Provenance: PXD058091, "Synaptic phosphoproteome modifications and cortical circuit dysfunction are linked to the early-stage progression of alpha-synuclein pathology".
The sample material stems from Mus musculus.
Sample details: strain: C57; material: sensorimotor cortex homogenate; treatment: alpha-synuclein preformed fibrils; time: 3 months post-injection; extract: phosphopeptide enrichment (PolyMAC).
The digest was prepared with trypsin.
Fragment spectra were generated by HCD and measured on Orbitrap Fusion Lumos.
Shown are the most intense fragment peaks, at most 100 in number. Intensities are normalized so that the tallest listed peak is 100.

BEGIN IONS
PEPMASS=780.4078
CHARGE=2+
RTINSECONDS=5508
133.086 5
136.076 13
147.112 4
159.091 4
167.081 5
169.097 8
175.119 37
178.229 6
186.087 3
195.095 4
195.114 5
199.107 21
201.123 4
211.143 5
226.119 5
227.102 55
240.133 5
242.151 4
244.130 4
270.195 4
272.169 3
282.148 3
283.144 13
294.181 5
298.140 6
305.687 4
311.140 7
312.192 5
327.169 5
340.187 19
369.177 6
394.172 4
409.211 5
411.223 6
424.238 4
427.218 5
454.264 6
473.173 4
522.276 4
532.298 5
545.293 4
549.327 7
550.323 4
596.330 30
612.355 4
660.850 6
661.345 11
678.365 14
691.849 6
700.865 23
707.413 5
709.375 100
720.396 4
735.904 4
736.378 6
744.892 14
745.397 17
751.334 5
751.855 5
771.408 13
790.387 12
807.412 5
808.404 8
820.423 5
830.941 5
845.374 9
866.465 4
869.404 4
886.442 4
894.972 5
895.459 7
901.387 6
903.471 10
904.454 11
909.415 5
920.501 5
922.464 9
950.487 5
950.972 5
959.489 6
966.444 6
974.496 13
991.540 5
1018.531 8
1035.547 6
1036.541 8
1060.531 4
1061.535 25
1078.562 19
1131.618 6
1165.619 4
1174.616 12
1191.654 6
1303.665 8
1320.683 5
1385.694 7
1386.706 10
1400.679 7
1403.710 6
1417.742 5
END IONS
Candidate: AAPELSALEEAFRR, near certain
Precursor mass error: -6.0 ppm
Share of listed intensity explained: 63%
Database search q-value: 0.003
From protein: Tubulin polymerization-promoting protein (Tppp, Q7TQD2)
Taxon: Mus musculus
Precursor neutral mass: 1558.801 Da
Order not shown by the fragments: A11-R13
Fragment matches: internal AP (169.097); y1 (175.119); internal PE-CO (199.107); internal LS (201.123); internal PE (227.102); b3 (240.133); internal APE (298.140); internal PEL (340.187); b4 (369.177); internal APEL (411.223); internal PELS (427.218); y4-NH3 (532.298); y4 (549.327); y10++ (596.330); y11++ (660.850); y5-NH3 (661.345); y5 (678.365); y12-NH3++ (700.865); y12++ (709.375); y13-NH3++ (736.378); y13++ (744.892); y13++ isotope (745.397); precursor-H2O++ (771.408); y6-NH3 (790.387); y6 (807.412); y7-NH3 (903.471); y7 (920.501); y8-NH3 (974.496); y8 (991.540); y9-NH3 (1061.535); y9 (1078.562); y10-NH3 (1174.616); y10 (1191.654); y11-NH3 (1303.665); y11 (1320.683); b13 (1385.694); b13 isotope (1386.706); y12 (1417.742)